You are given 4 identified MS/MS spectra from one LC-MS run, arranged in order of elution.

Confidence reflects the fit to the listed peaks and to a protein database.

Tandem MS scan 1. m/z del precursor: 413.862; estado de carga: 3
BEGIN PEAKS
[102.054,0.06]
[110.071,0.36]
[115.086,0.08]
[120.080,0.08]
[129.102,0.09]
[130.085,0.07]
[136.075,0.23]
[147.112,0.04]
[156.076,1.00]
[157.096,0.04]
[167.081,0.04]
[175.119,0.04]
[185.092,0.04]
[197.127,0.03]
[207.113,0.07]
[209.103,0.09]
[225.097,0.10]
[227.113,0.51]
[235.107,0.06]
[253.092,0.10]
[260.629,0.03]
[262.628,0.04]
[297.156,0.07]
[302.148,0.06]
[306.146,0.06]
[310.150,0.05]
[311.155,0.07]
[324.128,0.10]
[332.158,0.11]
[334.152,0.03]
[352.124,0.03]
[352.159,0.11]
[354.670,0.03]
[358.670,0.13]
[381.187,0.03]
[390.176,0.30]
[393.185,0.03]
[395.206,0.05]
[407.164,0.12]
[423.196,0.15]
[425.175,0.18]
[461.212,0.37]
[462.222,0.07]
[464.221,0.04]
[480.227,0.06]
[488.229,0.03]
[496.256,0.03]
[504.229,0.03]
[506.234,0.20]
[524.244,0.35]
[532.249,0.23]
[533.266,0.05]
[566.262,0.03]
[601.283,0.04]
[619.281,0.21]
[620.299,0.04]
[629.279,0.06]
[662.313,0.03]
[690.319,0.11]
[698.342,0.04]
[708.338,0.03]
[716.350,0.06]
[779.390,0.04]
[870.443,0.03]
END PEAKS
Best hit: VN[+0.9840]HATPSAAYAH
Probability: 99%
Peak annotations: 110.071 -> imm. H | 136.075 -> imm. Y | 156.076 -> y1 | 157.096 -> int(PS-CO) | 167.081 -> int(PS-H2O) | 185.092 -> int(PS) | 207.113 -> int(AY-CO) | 209.103 -> y2-H2O | 225.097 -> int(N[+0.9840]H-CO) | 227.113 -> y2 | 235.107 -> int(AY) | 253.092 -> int(N[+0.9840]H) | 262.628 -> b5++ | 302.148 -> b6-H2O++ | 306.146 -> int(AAY) | 310.150 -> int(HAT) | 311.155 -> b6++ | 324.128 -> int(N[+0.9840]HA) | 334.152 -> b3-H2O | 352.159 -> b3 | 354.670 -> b7++ | 358.670 -> y7++ | 390.176 -> y3 | 395.206 -> a4 | 423.196 -> b4 | 425.175 -> int(N[+0.9840]HAT) | 461.212 -> y4 | 506.234 -> b5-H2O | 524.244 -> b5 | 532.249 -> y5 | 619.281 -> y6 | 690.319 -> b7-H2O

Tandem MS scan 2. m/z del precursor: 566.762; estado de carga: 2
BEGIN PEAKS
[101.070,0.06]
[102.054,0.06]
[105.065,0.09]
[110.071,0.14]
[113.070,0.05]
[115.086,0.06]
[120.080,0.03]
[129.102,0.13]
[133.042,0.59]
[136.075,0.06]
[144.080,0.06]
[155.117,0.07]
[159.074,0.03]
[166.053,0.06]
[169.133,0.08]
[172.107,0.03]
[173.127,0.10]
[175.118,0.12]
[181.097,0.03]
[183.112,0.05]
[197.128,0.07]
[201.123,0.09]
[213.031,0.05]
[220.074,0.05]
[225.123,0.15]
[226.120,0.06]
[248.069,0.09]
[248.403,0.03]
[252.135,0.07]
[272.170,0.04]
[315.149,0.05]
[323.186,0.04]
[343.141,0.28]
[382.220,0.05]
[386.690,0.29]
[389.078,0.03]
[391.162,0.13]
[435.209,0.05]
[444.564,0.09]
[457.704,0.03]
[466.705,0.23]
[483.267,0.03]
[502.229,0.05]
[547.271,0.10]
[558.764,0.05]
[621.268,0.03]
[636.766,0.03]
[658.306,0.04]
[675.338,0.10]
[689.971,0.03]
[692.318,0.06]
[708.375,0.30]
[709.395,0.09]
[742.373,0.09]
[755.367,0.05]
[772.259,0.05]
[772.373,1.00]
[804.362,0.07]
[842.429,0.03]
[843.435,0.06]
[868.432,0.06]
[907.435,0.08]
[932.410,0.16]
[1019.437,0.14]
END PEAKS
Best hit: LSC[+57.0215]PQRPQM[+15.9949]
Probability: 99%
Peak annotations: 101.070 -> imm. Q | 102.054 -> y1-CH4SO | 133.042 -> imm. C(cam) | 166.053 -> y1 | 173.127 -> a2 | 183.112 -> b2-H2O | 201.123 -> b2 | 220.074 -> int(SC[+57.0215]-CO) | 248.069 -> int(SC[+57.0215]) | 343.141 -> b3-H2O | 382.220 -> int(PQR) | 386.690 -> y6++ | 391.162 -> y3 | 466.705 -> y7++ | 483.267 -> y4-CH4SO | 708.375 -> y6-CH4SO | 772.373 -> y6 | 932.410 -> y7 | 1019.437 -> y8

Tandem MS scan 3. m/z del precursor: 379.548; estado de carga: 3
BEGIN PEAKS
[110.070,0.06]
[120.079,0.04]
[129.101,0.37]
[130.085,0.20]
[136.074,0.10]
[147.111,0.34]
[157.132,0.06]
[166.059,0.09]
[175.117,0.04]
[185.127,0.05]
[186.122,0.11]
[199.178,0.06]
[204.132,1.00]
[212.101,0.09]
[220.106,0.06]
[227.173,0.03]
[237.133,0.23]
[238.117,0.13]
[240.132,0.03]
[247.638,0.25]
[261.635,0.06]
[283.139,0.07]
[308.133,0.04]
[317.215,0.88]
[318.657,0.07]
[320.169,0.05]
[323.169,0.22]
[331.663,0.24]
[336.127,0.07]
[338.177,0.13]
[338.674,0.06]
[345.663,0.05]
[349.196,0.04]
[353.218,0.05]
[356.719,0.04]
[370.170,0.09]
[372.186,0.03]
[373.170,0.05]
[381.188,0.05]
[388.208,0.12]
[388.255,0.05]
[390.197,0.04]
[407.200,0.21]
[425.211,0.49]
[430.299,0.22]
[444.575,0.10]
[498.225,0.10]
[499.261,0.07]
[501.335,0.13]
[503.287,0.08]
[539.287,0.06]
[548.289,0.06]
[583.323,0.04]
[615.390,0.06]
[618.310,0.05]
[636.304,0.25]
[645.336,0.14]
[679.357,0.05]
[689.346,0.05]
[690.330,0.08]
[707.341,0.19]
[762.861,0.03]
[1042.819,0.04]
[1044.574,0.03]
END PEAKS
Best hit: VHTSPNAIIGK
Probability: 90%
Peak annotations: 110.070 -> imm. H | 129.101 -> y1-H2O | 130.085 -> y1-NH3 | 147.111 -> y1 | 157.132 -> int(AI-CO) | 185.127 -> int(AI) | 186.122 -> y2-H2O | 199.178 -> int(II-CO) | 204.132 -> y2 | 212.101 -> int(PN) | 227.173 -> int(II) | 237.133 -> b2 | 261.635 -> b5++ | 283.139 -> int(PNA) | 317.215 -> y3 | 318.657 -> b6++ | 320.169 -> b3-H2O | 338.177 -> b3 | 345.663 -> b7-NH3++ | 356.719 -> y7++ | 370.170 -> int(SPNA) | 407.200 -> b4-H2O | 425.211 -> b4 | 430.299 -> y4 | 501.335 -> y5 | 636.304 -> b6 | 707.341 -> b7

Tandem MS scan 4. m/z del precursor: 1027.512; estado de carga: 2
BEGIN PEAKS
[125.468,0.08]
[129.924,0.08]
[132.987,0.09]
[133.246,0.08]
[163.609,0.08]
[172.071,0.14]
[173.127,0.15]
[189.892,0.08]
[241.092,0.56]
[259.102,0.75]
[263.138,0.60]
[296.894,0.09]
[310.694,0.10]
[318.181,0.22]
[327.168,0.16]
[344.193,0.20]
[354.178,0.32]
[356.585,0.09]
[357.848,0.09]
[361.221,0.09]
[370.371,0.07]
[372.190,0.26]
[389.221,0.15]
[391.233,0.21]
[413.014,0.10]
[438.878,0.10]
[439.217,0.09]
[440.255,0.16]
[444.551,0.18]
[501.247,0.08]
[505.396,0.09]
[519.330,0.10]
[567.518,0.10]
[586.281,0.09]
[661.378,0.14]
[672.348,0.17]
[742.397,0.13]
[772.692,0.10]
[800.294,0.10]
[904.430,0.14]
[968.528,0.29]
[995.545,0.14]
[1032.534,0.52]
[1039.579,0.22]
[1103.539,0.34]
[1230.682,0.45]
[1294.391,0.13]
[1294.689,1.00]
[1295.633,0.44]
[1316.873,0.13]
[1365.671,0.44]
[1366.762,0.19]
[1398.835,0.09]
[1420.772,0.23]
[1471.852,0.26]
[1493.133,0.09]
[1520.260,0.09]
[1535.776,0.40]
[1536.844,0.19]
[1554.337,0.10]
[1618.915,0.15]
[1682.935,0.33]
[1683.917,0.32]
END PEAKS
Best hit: GNSIFGLAPM[+15.9949]LSDTDKKPF
Probability: 90%
Peak annotations: 172.071 -> b2 | 241.092 -> b3-H2O | 259.102 -> b3 | 263.138 -> y2 | 318.181 -> int(IFG) | 344.193 -> a4 | 354.178 -> b4-H2O | 372.190 -> b4 | 389.221 -> int(FGLA) | 391.233 -> y3 | 501.247 -> b5-H2O | 519.330 -> y4 | 1032.534 -> y9-H2O | 1365.671 -> y12 | 1535.776 -> y14

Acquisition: Sampled organism(s): Homo sapiens. Frag. method: HCD.